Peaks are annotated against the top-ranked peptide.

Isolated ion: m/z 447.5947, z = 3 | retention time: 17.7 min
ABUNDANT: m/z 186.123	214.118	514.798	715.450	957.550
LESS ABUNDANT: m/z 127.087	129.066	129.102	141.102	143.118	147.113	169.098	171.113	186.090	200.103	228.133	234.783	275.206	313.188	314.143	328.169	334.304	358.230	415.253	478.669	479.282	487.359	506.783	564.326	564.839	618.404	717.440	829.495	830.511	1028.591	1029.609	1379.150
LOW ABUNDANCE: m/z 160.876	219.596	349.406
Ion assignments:
| m/z | ion |
|---|---|
| 147.11 | y1 |
| 275.21 | y2 |
| 487.36 | y4 |
| 618.40 | y5 |
| 715.45 | y6 |
| 358.23 | y6 2+ |
| 829.50 | y7 |
| 415.25 | y7 2+ |
| 957.55 | y9 |
| 479.28 | y9 2+ |
| 1028.59 | y10 |
| 514.80 | y10 2+ |
| 564.33 | y11 2+ |
| 214.12 | b2 |
| 313.19 | b3 |
| 129.10 | y1-H2O |
| 186.12 | a2 |
| 129.07 | internal AG |
| 143.12 | internal VA-CO |
| 171.11 | internal VA |
| 200.10 | internal AGA |
| 228.13 | internal VAG |
| 314.14 | internal AGAN |
| 328.17 | internal PMV |
ID: NVVAGANPMVLKK
Confidence in the match: secure
Not ruled out: none in contention
Molecular formula: C59H105N17O16S
Calculated monoisotopic mass: 1339.7646 Da
Precursor mass error: -1.7 ppm
Explained intensity: 80%
Residues the ladder does not order: N1-V2, G5-A6, V10-L11

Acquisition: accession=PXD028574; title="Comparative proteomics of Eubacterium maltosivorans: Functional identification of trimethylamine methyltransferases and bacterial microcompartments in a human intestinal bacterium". The specimen is from Eubacterium maltosivorans. Sample conditions: material: cells; medium: basal medium with 2.5 g/L peptone and 2.5 g/L yeast extract; time: late exponential phase. Protease for the digest: trypsin. How were the spectra acquired? On Orbitrap Exploris 480, using HCD.